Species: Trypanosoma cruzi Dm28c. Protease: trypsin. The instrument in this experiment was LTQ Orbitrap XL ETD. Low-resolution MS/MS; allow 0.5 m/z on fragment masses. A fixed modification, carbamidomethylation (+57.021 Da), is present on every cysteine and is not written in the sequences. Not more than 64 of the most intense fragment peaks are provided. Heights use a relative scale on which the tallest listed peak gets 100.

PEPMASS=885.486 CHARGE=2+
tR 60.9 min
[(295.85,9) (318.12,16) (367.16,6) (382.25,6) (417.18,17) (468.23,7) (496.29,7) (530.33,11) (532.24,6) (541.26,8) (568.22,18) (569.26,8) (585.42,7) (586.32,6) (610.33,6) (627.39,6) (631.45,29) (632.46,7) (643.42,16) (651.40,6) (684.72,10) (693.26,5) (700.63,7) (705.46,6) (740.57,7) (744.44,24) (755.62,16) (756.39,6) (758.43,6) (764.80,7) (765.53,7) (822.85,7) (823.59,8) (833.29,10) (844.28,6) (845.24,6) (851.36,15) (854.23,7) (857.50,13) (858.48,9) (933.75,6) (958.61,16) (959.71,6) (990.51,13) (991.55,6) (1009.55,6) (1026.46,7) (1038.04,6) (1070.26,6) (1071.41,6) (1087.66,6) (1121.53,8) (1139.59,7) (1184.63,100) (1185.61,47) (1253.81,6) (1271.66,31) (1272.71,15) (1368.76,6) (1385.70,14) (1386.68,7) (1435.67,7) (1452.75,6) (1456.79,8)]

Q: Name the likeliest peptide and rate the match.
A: ELAANSPETIITLVGNK
How sure: near certain, 99%

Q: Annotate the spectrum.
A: 318.12 [y3] | 367.16 [b4-H2O] | 417.18 [y4] | 530.33 [y5] | 568.22 [b6-H2O] | 631.45 [y6] | 632.46 [y6 M+1] | 693.26 [y13^2] | 744.44 [y7] | 755.62 [y15-H2O^2] | 857.50 [y8] | 858.48 [y8 M+1] | 958.61 [y9] | 959.71 [y9 M+1] | 1009.55 [b10-NH3] | 1026.46 [b10] | 1087.66 [y10] | 1121.53 [b11-H2O] | 1139.59 [b11] | 1184.63 [y11] | 1185.61 [y11 M+1] | 1253.81 [y12-H2O] | 1271.66 [y12] | 1272.71 [y12 M+1] | 1368.76 [y13-NH3] | 1385.70 [y13] | 1386.68 [y13 M+1] | 1435.67 [b14-NH3] | 1452.75 [b14] | 1456.79 [y14]